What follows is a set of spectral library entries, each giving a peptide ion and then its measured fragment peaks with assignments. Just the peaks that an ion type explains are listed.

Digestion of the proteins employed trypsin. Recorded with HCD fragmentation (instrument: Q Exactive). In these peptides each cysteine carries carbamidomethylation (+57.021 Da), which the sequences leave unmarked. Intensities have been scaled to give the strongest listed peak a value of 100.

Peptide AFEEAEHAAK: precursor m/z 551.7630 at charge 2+
120.081/100 (Imm-F)
129.103/30 (y1-H2O+)
130.087/14 (y1-NH3+)
147.113/22 (y1+)
191.118/60 (a2+)
201.124/6 (y2-NH3+)
209.104/5 (internal HA)
218.150/6 (y2+)
219.113/21 (b2+)
249.123/9 (internal FE-CO)
277.117/5 (internal FE)
289.188/6 (y3+)
338.146/5 (internal AEH)
426.245/13 (y4+)
555.290/5 (y5+)
626.328/11 (y6+)
755.369/13 (y7+)
884.416/24 (y8+)
Posterior probability: 0.99

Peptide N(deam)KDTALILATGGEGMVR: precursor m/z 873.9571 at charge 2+
175.119/21 (y1+)
226.118/20 (b2-H2O+)
257.162/17 (y2-NH3+)
359.156/17 (b3+)
644.317/14 (b6+)
705.337/19 (y7+)
757.408/27 (b7+)
806.381/24 (y8+)
877.420/47 (y9+)
990.509/100 (y10+)
1103.585/59 (y11+)
1216.659/22 (y12+)
1287.714/15 (y13+)
1503.801/15 (y15+)
Posterior probability: 0.95

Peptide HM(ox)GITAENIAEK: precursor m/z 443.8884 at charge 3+
129.103/98 (y1-H2O+)
130.087/50 (y1-NH3+)
145.098/20 (internal TA-CO)
147.113/73 (y1+)
155.082/12 (internal TA-H2O)
173.093/38 (internal TA)
187.145/56 (internal IT-CO)
200.140/36 (internal NI-CO)
201.088/33 (internal AE)
215.140/15 (internal IT)
221.104/48 (b2-CH4SO+)
226.083/18 (internal EN-H2O)
228.135/21 (internal NI)
244.094/20 (internal EN)
258.146/56 (y2-H2O+)
269.627/11 (b5-H2O++)
276.156/37 (y2+)
278.126/20 (b3-CH4SO+)
278.632/14 (b5++)
285.103/56 (b2+)
299.172/14 (internal NIA)
315.130/16 (internal AEN)
318.149/12 (internal M(ox)GI)
339.167/13 (internal ENI-H2O)
342.122/29 (b3+)
347.194/100 (y3+)
357.179/13 (internal ENI)
391.210/13 (b4-CH4SO+)
427.212/32 (a4+)
455.209/54 (b4+)
460.278/31 (y4+)
538.246/66 (b5-H2O+)
556.254/22 (b5+)
574.322/46 (y5+)
609.282/12 (b6-H2O+)
627.294/18 (b6+)
685.353/12 (y6-H2O+)
686.345/13 (y6-NH3+)
703.364/29 (y6+)
774.400/16 (y7+)
870.382/12 (b8+)
Posterior probability: 0.98

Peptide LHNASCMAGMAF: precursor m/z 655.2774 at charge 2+
120.081/100 (Imm-F)
166.086/96 (y1+)
237.123/57 (y2+)
251.150/27 (b2+)
260.107/15 (internal MAG)
365.193/10 (b3+)
436.228/17 (b4+)
505.253/9 (b5-H2O+)
523.261/8 (b5+)
665.283/11 (b6-H2O+)
683.292/17 (b6+)
814.325/17 (b7+)
885.375/11 (b8+)
914.394/10 (a9+)
942.392/88 (b9+)
1073.436/12 (b10+)
Posterior probability: 0.99